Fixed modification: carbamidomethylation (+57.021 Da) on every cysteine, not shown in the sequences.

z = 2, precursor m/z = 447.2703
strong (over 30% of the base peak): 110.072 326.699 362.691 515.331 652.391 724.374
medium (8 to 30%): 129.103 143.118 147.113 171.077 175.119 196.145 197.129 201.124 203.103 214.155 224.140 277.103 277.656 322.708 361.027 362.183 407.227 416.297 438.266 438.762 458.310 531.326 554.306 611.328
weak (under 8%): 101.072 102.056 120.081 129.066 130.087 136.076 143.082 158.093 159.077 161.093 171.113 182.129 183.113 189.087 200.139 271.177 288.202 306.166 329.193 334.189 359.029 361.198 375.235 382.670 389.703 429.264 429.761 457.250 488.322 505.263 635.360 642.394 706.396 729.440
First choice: GLAHQIVR [probable]
PTMs: none; Theoretical neutral mass: 892.5243 Da; Mass error: +2.0 ppm; Source protein: Putative uncharacterized protein C19orf81 (C19orf81, C9J6K1); Residues: 157-164; Organism: Homo sapiens; Measured neutral mass: 892.526 Da
Peak labels: y(1) at 175.119, y(4) at 515.331, y(5) at 652.391, y(5)²⁺ at 326.699, b(2) at 171.113, y(1)-NH3 at 158.093, y(5)-NH3 at 635.360, y(6)-NH3 at 706.396, b(3)-H2O at 224.140, b(4)-H2O at 361.198, a(2) at 143.118, a(3) at 214.155, precursor-H2O²⁺ at 438.266, precursor-NH3²⁺ at 438.762, Q immonium at 101.072, H immonium at 110.072

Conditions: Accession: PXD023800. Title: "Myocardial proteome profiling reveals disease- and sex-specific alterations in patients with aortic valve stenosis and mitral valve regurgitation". The sample originates from Homo sapiens. The sample: run type: pooled QC; method: Q Exactive HF-X, label-free data-dependent acquisition, unfractionated. Digest: trypsin. The fragmentation method was HCD.